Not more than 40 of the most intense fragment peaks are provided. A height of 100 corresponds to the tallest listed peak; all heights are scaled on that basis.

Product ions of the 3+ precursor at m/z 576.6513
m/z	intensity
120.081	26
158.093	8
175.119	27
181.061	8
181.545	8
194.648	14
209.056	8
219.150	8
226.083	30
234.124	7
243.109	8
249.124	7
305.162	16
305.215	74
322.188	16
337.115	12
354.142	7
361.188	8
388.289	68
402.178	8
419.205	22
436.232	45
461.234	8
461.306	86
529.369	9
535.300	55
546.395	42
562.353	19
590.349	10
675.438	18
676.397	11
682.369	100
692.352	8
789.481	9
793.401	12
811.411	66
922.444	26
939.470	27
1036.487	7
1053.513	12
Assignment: LK[TMTpro]ENQEFVNFR, probability 99%
Molecular formula: C72[13C]7H123N19[15N]2O22
Monoisotopic mass: 1726.9327 Da
Error: -0.4 ppm
Matched intensity: 70%
Cleavages seen: 9 of 10
Source protein: Protein NipSnap homolog 2 (Nipsnap2, O55126)
Location: 139-149
Fragment matches:
120.081	26	Imm-F
158.093	8	y1-NH3
175.119	27	y1
181.061	8	none
181.545	8	none
194.648	14	none
209.056	8	none
219.150	8	none
226.083	30	none
234.124	7	none
243.109	8	internal-NQ
249.124	7	none
305.162	16	y2-NH3
305.215	74	cleaved tag
322.188	16	y2
337.115	12	none
354.142	7	none
361.188	8	internal-FVN
388.289	68	none
402.178	8	none
419.205	22	y3-NH3
436.232	45	y3
461.234	8	y7-H2O++
461.306	86	none
529.369	9	b2-NH3
535.300	55	y4
546.395	42	b2
562.353	19	internal-K[TMTpro]E
590.349	10	none
675.438	18	b3
676.397	11	internal-K[TMTpro]EN
682.369	100	y5
692.352	8	none
789.481	9	b4
793.401	12	y6-H2O
811.411	66	y6
922.444	26	y7-NH3
939.470	27	y7
1036.487	7	y8-NH3
1053.513	12	y8

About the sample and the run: Biological source: Mus musculus. The study asks whether chronic fluoxetine treatment in young adulthood changes the synaptic proteome of the cerebral cortex in the Ts65Dn Down syndrome mouse model compared with euploid littermates. Male trisomic and euploid mice received fluoxetine or water from 28 to 88 days of age (4 per group), and synaptic fractions were compared by multiplexed quantitative proteomics. Conditions of this sample: strain: Ts65Dn x B6C3F1 offspring; material: cerebral cortex synaptic fraction; extract: Triton-insoluble synaptic fraction. The proteins had been digested by trypsin. Mass spectrometer used: Orbitrap Fusion.